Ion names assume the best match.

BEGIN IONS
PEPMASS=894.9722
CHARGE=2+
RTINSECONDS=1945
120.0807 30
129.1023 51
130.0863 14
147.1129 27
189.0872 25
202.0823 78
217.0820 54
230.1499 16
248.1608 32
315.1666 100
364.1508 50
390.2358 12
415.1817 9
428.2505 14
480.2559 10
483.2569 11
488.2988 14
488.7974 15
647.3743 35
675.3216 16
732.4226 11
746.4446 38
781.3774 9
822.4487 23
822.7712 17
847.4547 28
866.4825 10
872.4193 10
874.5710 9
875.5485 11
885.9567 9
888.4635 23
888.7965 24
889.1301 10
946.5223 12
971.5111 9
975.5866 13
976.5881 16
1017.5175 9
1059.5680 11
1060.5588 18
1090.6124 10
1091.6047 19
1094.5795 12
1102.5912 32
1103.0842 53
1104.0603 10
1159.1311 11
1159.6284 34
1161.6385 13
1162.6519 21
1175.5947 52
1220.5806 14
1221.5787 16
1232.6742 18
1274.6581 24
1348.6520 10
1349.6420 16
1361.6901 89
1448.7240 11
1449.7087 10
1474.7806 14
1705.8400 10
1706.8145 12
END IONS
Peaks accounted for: 315.17 (b(3)), 1361.69 (y(13)), 202.08 (b(2)), 1175.59 (y(11)), 129.10 (y(1)-H2O), 847.45 (y(8)), 147.11 (y(1)), 1274.66 (y(12)), 1060.56 (y(10)), 428.25 (b(4)), 130.09 (y(1)-NH3), 1474.78 (y(14)), 390.24 (y(4)), 946.52 (y(9)), 732.42 (y(7)), 885.96 (p-H2O²⁺)
Best match: SNLISVDNVDQTLTAAK - 99%
Modifications: none
Mass error: +1.9 ppm
Bonds covered: 11 of 16
From protein: UspA domain-containing protein (Celly_3057, F0RDD2)
Position in protein: 47-63
Measured neutral mass: 1787.930 Da

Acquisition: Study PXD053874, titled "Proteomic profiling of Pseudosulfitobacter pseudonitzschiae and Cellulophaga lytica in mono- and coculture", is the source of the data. Species in the dataset: Cellulophaga lytica and Pseudosulfitobacter pseudonitzschiae. The study examines how coculture on agar affects the proteomes of the marine bacteria Pseudosulfitobacter pseudonitzschiae SW and Cellulophaga lytica PlyA2, which interact through microbial hitchhiking. Monocultures of each strain and cocultures were grown on rich marine agar, with four biological replicate plates per condition, and analysed by label-free shotgun proteomics. Conditions of this sample: material: cells from agar colonies; medium: RMAR agar (1.2% agar). Digestion: trypsin. Spectra from Orbitrap Exploris 480, fragmentation method HCD.